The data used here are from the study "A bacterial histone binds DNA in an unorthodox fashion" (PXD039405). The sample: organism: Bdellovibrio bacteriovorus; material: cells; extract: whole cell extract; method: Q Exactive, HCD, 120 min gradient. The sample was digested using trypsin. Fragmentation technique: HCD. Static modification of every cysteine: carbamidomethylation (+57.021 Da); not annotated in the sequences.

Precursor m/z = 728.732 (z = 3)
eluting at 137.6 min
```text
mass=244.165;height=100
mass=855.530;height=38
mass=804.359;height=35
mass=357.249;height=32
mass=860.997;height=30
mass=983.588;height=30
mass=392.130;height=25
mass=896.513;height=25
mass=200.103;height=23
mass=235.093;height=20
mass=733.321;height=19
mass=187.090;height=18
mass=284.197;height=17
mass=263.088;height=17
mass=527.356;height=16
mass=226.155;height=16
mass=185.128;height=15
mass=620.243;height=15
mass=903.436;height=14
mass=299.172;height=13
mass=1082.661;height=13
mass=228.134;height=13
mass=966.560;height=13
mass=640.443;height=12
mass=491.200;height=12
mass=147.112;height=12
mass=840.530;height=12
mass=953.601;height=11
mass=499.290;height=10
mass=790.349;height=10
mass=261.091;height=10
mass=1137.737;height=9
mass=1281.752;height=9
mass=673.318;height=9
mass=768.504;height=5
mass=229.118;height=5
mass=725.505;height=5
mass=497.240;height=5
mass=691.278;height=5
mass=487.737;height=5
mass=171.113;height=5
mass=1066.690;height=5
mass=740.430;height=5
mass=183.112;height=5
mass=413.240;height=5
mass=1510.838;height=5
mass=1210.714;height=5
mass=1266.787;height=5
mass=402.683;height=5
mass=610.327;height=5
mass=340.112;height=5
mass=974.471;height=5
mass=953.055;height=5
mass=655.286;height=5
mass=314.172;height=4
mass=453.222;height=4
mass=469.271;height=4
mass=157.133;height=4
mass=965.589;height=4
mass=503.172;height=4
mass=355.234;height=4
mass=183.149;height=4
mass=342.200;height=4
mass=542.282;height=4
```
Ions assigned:
| m/z | ion |
|---|---|
| 147.112 | y(1) |
| 244.165 | y(2) |
| 357.249 | y(3) |
| 527.356 | y(5) |
| 640.443 | y(6) |
| 768.504 | y(7) |
| 855.530 | y(8) |
| 983.588 | y(9) |
| 1082.661 | y(10) |
| 1210.714 | y(11) |
| 1281.752 | y(12) |
| 263.088 | b(2) |
| 392.130 | b(3) |
| 491.200 | b(4) |
| 620.243 | b(5) |
| 733.321 | b(6) |
| 804.359 | b(7) |
| 903.436 | b(8) |
| 974.471 | b(9) |
| 226.155 | y(2)-H2O |
| 965.589 | y(9)-H2O |
| 966.560 | y(9)-NH3 |
| 235.093 | a(2) |
| 157.133 | int. IA-CO |
| 171.113 | int. AV |
| 185.128 | int. IA |
| 200.103 | int. AQ |
| 228.134 | int. QV |
| 229.118 | int. EV |
| 261.091 | int. ME |
| 284.197 | int. IAV |
| 299.172 | int. VAQ |
| 314.172 | int. EIA |
| 342.200 | int. VEI |
| 355.234 | int. IAVA |
| 413.240 | int. VEIA |
Proposed peptide: MMEVEIAVAQVQSQLGIIPK
Chance of being right: 0.99
Calculated monoisotopic mass: 2183.1694 Da | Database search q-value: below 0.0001 | Protein match: Adenylosuccinate lyase (B9G79_09340, A0A1Z3N8F3) | Protein positions: 23-42 | Protein's organism: Bdellovibrio bacteriovorus | Precursor neutral mass: 2183.174 Da